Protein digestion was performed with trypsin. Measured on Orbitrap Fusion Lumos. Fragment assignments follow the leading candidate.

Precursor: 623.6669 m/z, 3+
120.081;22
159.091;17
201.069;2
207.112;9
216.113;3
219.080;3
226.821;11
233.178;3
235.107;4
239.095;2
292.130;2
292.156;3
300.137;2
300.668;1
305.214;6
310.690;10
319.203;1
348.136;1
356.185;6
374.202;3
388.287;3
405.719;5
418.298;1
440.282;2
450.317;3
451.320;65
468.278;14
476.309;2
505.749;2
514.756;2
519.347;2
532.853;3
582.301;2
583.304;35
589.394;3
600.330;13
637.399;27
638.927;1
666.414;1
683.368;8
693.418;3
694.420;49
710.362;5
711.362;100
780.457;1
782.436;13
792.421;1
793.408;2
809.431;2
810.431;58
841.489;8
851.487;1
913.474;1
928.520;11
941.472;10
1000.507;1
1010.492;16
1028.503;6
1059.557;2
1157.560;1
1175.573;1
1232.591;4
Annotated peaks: [(120.081, "imm(F)"), (159.091, "imm(W)"), (201.069, "internal MS-H2O"), (207.112, "internal SF-CO"), (219.080, "internal MS"), (235.107, "internal SF"), (292.130, "internal SFG"), (305.214, "tag ion"), (310.690, "y2-NH3(2+)"), (319.203, "y2(2+)"), (440.282, "a1"), (451.320, "y1"), (468.278, "b1"), (583.304, "b2"), (637.399, "y2"), (683.368, "a3"), (694.420, "y3"), (711.362, "b3"), (782.436, "a4"), (792.421, "b4-H2O"), (793.408, "b4-NH3"), (810.431, "b4"), (841.489, "y4"), (913.474, "a5"), (928.520, "y5"), (941.472, "b5"), (1000.507, "a6"), (1010.492, "b6-H2O"), (1028.503, "b6"), (1059.557, "y6"), (1157.560, "b7-H2O"), (1175.573, "b7"), (1232.591, "b8")]
Leading candidate: [TMTpro]-YDQVMSFGWK[TMTpro] 99%
Chemical formula: C75[13C]14H131N15[15N]4O22S | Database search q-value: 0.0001